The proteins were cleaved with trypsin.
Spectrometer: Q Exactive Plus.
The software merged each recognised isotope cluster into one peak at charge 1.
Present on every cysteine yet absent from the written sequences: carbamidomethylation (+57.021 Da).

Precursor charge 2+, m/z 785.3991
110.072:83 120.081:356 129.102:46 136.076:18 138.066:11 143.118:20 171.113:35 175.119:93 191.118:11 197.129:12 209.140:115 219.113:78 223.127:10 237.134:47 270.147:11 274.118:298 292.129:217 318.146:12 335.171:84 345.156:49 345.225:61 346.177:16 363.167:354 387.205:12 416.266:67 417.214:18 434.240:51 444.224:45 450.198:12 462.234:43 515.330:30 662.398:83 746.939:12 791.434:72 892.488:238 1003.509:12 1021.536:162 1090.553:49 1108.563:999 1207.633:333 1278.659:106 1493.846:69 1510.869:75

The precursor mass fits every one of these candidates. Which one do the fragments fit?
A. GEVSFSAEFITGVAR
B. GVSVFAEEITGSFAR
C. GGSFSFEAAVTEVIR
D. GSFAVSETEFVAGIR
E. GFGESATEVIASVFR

Answer: D, GSFAVSETEFVAGIR.

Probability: 99%
Identified fragments: 1108.563: y10 | 120.081: F immonium | 363.167: b4 | 1207.633: y11 | 274.118: b3-H2O | 892.488: y8 | 292.129: b3 | 1021.536: y9 | 1278.659: y12 | 175.119: y1 | 335.171: a4 | 662.398: y6 | 219.113: internal FA | 791.434: y7 | 416.266: y4 | 345.225: y3 | 434.240: a5 | 1090.553: y10-H2O | 345.156: b4-H2O | 444.224: b5-H2O | 462.234: b5 | 171.113: internal AV | 515.330: y5 | 143.118: internal AV-CO | 191.118: internal FA-CO